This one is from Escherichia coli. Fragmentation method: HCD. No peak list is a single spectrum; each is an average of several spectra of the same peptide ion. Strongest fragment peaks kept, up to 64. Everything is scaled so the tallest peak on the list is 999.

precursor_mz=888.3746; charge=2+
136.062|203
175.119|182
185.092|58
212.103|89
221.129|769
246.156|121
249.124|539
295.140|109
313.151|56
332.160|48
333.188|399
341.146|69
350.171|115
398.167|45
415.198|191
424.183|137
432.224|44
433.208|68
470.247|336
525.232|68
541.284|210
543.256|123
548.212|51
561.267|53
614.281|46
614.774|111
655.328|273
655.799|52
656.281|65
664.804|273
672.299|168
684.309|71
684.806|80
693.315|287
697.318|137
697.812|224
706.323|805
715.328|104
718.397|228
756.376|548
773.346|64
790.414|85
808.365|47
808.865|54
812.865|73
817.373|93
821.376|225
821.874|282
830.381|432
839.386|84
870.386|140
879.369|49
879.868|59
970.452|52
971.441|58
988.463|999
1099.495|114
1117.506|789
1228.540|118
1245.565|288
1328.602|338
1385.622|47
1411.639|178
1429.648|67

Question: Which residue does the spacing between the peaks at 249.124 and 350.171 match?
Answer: The difference is 101.047, which corresponds to threonine (T), residue mass 101.048.

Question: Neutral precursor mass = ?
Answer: Using (m/z − 1.00728) × 2, the mass is 1774.735 Da.

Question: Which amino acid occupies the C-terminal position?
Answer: R, that is, arginine.

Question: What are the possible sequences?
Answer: {"TFTT(+79.97)QETMTNAHSAR": "confident"}

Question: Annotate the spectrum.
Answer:
y_9	988.463
y_10	1117.506
a_2	221.129
y_7	756.376
b_2	249.124
y_3	333.188
y_12-H3PO4	1328.602
y_4	470.247
y_11	1245.565
y_12-H3PO4++	664.804
y_6	655.328
y_5	541.284
y_1	175.119
y_8-NH3	870.386
y_2	246.156
y_11-NH3	1228.540
b_3	350.171
y_10-H2O	1099.495
y_11-NH3++	614.774
y_13-H3PO4++	715.328
precursor-H3PO4++	839.386
b_4-H3PO4	433.208
y_13-H3PO4	1429.648
precursor-NH3++	879.868
y_9-NH3	971.441
b_5-H3PO4	561.267
y_9-H2O	970.452
precursor-H2O++	879.369
b_3-H2O	332.160
y_11-H2O++	614.281

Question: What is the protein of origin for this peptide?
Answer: Glucose-6-phosphate isomerase (pgi, P0A6T1), residues 209 to 223.